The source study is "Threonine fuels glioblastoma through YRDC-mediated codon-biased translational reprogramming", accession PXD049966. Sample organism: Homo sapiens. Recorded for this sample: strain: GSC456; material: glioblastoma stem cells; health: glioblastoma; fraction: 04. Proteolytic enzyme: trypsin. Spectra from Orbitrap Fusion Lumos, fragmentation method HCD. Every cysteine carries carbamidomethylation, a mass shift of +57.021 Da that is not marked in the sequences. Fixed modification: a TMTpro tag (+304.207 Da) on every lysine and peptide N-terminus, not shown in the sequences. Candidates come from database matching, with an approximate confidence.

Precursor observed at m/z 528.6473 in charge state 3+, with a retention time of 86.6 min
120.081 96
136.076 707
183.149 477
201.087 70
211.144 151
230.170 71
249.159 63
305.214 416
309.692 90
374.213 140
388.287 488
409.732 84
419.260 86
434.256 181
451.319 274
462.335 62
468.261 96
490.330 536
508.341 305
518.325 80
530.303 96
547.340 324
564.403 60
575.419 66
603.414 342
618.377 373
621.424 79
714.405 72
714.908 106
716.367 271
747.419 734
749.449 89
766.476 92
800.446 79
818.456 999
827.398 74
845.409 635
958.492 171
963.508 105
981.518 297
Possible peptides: unidentified